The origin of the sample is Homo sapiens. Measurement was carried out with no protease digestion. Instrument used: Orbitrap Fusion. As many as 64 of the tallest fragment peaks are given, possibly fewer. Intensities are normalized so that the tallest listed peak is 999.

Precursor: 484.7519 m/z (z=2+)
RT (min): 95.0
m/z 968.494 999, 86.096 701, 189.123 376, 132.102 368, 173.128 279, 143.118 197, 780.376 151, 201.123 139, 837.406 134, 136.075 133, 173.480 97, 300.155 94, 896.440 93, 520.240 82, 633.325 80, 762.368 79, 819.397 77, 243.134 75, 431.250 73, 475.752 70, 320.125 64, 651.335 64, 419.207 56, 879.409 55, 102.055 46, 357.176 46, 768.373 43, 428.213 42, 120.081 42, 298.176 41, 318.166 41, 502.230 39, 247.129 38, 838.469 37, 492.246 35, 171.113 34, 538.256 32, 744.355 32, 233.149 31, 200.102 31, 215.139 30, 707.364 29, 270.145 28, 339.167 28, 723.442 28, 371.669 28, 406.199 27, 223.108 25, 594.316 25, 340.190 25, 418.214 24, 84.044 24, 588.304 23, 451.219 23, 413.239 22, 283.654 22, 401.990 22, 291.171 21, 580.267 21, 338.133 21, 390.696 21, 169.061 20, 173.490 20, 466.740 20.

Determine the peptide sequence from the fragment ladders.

For the precursor at m/z 484.7519 in charge state 2+, the neutral mass is 967.489 Da.

Start at 19.018 (water plus a proton) and follow the y series from the C-terminus:
y1 132.102: +113.084 = L/I
y2 189.123: +57.021 = G
y3 318.166: +129.043 = E
y4 431.250: +113.084 = L/I
y5 594.316: +163.066 = Y
y7 768.373: +174.057 = a gap consistent with A + C, or S + S
From the final y ion to the full peptide (MH+): 200.12 = a gap consistent with L/I + S, or T + V

b ladder from the N-terminus, baseline proton = 1.007:
b2 201.123: +200.116 = a gap consistent with L/I + S, or T + V
b? 538.256: +337.133 = a gap, not read here
b? 651.335: +113.079 = L/I
b? 780.376: +129.041 = E
b? 837.406: +57.030 = G
Taking water and the last b ion from MH+ leaves 113.08 = L/I

What the steps support is {200.116}{174.057}YLEGL; they leave the rest open. L = Leu or Ile.

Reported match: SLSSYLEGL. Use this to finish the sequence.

200.116 Da is SL, whose residues add up to 200.116.
174.057 Da is SS, whose residues add up to 174.064.
Peptide mass: 967.486 Da (calculated).

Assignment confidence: 99%
Peak identities:
84.04  immonium E-H2O
86.10  immonium L/I
102.06  immonium E
132.10  y1
136.08  immonium Y
171.11  y2-H2O
173.13  a2
189.12  y2
201.12  b2
215.14  internal LE-CO
243.13  internal LE
270.15  b3-H2O
300.16  y3-H2O
318.17  y3
320.13  internal SSY-H2O
338.13  internal SSY
357.18  b4-H2O
406.20  internal YLE
413.24  y4-H2O
431.25  y4
451.22  internal LSSY
520.24  b5-H2O
538.26  b5
594.32  y5
633.33  b6-H2O
651.34  b6
762.37  b7-H2O
768.37  y7
780.38  b7
837.41  b8
968.49  prec